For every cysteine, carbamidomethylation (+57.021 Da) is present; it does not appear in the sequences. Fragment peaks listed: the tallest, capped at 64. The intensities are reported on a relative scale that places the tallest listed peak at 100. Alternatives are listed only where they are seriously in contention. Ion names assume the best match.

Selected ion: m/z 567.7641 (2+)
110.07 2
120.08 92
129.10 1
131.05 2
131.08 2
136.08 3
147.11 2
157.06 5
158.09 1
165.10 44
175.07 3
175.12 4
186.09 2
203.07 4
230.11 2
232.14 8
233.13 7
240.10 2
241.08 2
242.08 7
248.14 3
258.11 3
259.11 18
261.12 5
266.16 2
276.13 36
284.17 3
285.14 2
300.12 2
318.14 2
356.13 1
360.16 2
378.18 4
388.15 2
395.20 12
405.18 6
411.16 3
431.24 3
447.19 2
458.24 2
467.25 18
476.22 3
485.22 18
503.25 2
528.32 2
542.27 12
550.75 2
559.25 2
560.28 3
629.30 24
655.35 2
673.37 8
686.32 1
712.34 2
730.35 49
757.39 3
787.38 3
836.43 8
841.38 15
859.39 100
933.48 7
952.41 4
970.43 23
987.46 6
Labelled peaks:
ion	m/z
y(1)	175.12
y(2)	232.14
y(3)	395.20
y(4)	542.27
y(5)	629.30
y(6)	730.35
y(7)	859.39
y(8)	987.46
b(2)	276.13
b(3)	405.18
y(1)-NH3	158.09
y(3)-NH3	378.18
y(6)-H2O	712.34
y(7)-H2O	841.38
y(8)-NH3	970.43
y(8)-H2O++	485.22
b(2)-NH3	259.11
b(3)-NH3	388.15
a(2)	248.14
p-NH3++	559.25
int QQ[Deamidated]-CO	230.11
int QQ[Deamidated]	258.11
F immonium	120.08
Y immonium	136.08
Interpretation: FQQ[Deamidated]TSFYGR [secure, 99%]
PTMs: deamidation on Q3
Molecular formula: C52H71N13O16
Calculated mass: 1133.5142 Da
Bonds covered: 8 of 8
Species: Homo sapiens
Precursor neutral mass: 1133.514 Da
Order not shown by the fragments: none

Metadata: organism=Homo sapiens. Proteolysis was carried out with trypsin. Fragmentation = HCD.